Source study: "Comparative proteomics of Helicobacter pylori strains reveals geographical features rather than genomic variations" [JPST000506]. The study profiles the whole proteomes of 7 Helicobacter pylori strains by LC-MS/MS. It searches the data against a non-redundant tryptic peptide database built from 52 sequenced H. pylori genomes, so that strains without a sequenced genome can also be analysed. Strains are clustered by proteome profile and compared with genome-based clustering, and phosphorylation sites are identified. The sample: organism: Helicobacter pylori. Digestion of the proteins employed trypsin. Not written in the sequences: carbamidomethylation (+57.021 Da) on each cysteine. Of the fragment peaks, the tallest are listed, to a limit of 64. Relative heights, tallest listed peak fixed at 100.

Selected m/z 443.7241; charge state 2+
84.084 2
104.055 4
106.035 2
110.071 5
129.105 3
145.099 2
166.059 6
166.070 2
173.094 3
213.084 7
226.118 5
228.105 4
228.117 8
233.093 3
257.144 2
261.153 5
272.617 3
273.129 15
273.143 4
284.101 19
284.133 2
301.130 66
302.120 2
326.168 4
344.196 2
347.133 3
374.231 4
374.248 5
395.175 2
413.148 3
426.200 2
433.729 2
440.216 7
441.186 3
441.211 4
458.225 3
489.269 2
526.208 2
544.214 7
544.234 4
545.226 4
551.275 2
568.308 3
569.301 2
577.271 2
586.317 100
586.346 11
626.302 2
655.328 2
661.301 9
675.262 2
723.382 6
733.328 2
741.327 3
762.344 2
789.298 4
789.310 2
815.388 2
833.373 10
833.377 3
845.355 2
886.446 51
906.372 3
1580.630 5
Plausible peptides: {"YHPDLNK": "95%"}
Molecular formula: C40H59N11O12 | Mass error: -0.9 ppm
Marked peaks: y2 261.153; y4 489.269; y5 586.317; y6 723.382; b2 301.130; b5 626.302; y5-H2O 568.308; y5-NH3 569.301; a2 273.129; prec 886.446; int PDLN 440.216; immonium H 110.071